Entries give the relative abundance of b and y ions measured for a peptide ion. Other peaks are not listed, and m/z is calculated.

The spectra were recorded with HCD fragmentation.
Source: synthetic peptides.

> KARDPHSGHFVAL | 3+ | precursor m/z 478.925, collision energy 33
<p m="132.10" h="20"/> "y1"
<p m="203.14" h="28"/> "y2"
<p m="236.14" h="1"/> "b4(2+)"
<p m="353.19" h="4"/> "b6(2+)"
<p m="356.24" h="2"/> "b3"
<p m="425.22" h="2"/> "b8(2+)"
<p m="434.23" h="3"/> "y8(2+)"
<p m="471.27" h="100"/> "b4"
<p m="482.75" h="9"/> "y9(2+)"
<p m="493.75" h="94"/> "b9(2+)"
<p m="567.28" h="62"/> "b10(2+)"
<p m="616.82" h="17"/> "b11(2+)"
<p m="652.34" h="9"/> "b12(2+)"
<p m="705.38" h="2"/> "b6"
<p m="730.39" h="2"/> "y7"
<p m="849.43" h="3"/> "b8"

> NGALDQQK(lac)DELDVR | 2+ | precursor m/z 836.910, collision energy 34
<p m="172.07" h="37"/> "b2"
<p m="175.12" h="24"/> "y1"
<p m="243.11" h="75"/> "b3"
<p m="274.19" h="100"/> "y2"
<p m="356.19" h="5"/> "b4"
<p m="389.21" h="17"/> "y3"
<p m="471.22" h="4"/> "b5"
<p m="502.30" h="12"/> "y4"
<p m="599.28" h="1"/> "b6"
<p m="631.34" h="24"/> "y5"
<p m="659.32" h="3"/> "y10(2+)"
<p m="746.37" h="34"/> "y6"
<p m="946.48" h="42"/> "y7"
<p m="1074.54" h="24"/> "y8"
<p m="1202.60" h="20"/> "y9"
<p m="1284.61" h="2"/> "b11"
<p m="1317.63" h="47"/> "y10"
<p m="1430.71" h="19"/> "y11"

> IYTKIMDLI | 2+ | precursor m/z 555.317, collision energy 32
<p m="132.10" h="100"/> "y1"
<p m="245.19" h="28"/> "y2"
<p m="277.15" h="25"/> "b2"
<p m="433.23" h="9"/> "b7(2+)"
<p m="506.30" h="27"/> "b4"
<p m="619.38" h="14"/> "b5"
<p m="732.43" h="18"/> "y6"
<p m="750.42" h="16"/> "b6"
<p m="833.48" h="73"/> "y7"
<p m="865.45" h="90"/> "b7"
<p m="978.53" h="20"/> "b8"
<p m="996.54" h="35"/> "y8"

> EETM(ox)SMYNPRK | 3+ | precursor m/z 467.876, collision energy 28
<p m="147.11" h="8"/> "y1"
<p m="200.64" h="8"/> "y3(2+)"
<p m="257.66" h="7"/> "y4(2+)"
<p m="259.09" h="5"/> "b2"
<p m="303.21" h="1"/> "y2"
<p m="339.19" h="22"/> "y5(2+)"
<p m="400.27" h="41"/> "y3"
<p m="404.71" h="19"/> "y6(2+)"
<p m="448.23" h="100"/> "y7(2+)"
<p m="514.31" h="33"/> "y4"
<p m="521.74" h="56"/> "y8(2+)"
<p m="572.27" h="85"/> "y9(2+)"
<p m="594.21" h="2"/> "b5"
<p m="636.79" h="4"/> "y10(2+)"
<p m="677.37" h="40"/> "y5"
<p m="808.41" h="10"/> "y6"
<p m="895.45" h="25"/> "y7"

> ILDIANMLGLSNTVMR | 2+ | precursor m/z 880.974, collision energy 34
<p m="175.12" h="100"/> "y1"
<p m="227.18" h="28"/> "b2"
<p m="306.16" h="6"/> "y2"
<p m="342.20" h="100"/> "b3"
<p m="439.23" h="5"/> "y8(2+)"
<p m="506.28" h="5"/> "y4"
<p m="707.35" h="18"/> "y6"
<p m="820.43" h="7"/> "y7"
<p m="824.43" h="9"/> "y15(2+)"
<p m="877.46" h="51"/> "y8"
<p m="990.54" h="33"/> "y9"
<p m="1121.58" h="16"/> "y10"
<p m="1235.62" h="20"/> "y11"
<p m="1306.66" h="11"/> "y12"